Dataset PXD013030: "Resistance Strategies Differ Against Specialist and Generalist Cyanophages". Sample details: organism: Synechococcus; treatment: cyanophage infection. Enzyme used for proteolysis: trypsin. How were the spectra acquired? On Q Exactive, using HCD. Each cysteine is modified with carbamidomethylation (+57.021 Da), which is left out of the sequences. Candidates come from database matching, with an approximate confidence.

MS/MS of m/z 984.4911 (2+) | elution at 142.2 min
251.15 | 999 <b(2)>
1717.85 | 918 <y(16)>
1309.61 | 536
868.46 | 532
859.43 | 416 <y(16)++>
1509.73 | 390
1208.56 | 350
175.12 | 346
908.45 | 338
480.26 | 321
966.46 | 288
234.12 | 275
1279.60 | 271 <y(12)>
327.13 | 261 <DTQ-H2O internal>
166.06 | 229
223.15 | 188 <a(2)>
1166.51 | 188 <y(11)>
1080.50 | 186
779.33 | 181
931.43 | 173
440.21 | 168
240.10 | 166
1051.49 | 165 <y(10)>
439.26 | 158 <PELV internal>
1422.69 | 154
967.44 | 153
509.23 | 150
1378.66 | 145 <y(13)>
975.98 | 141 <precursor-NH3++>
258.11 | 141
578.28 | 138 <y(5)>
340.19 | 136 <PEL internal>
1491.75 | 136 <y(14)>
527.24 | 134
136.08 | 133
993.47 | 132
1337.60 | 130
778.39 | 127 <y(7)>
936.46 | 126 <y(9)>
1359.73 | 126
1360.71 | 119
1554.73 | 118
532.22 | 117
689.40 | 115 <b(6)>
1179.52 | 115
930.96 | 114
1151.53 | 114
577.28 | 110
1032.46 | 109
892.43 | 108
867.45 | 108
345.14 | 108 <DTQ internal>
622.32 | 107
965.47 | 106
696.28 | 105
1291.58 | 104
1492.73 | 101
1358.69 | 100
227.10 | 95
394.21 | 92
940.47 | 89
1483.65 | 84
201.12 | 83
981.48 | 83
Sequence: LHPELVIDDASSLSDTQK, highly likely
Mods: none
Elemental formula: C84H138N22O32
Calculated mass: 1966.9848 Da
Mass error: -8.7 ppm
Explained intensity: 37%
Observed mass: 1966.968 Da